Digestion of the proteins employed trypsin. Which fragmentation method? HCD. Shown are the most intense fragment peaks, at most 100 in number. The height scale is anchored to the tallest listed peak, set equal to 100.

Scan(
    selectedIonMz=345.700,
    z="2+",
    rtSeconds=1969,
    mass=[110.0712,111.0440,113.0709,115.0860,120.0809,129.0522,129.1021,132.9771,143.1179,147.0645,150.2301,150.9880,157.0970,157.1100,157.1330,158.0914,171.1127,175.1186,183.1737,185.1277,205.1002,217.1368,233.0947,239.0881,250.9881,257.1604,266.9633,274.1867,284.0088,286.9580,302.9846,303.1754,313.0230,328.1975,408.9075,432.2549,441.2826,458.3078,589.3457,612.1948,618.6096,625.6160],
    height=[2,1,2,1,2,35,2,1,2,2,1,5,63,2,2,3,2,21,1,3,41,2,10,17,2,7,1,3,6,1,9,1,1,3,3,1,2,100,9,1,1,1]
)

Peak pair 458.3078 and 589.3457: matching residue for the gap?
For a gap of 131.0379, the match is methionine (M), with residue mass 131.0405.

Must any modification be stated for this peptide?
No modification to report.

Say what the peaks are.
y(4) 458.31, a(2) 205.10, y(1) 175.12, b(2) 233.09, y(5) 589.35, y(2)-17 257.16, LA internal 185.13, y(2) 274.19, y(1)-17 158.09, y(3)-17 328.20, AV-28 internal 143.12, y(4)-17 441.28, AV internal 171.11, LA-28 internal 157.13

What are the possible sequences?
TMLAVR
Reliability: high

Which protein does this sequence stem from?
tRNA wybutosine-synthesizing protein 3 homolog (TYW3, Q6IPR3), residues 140 to 145.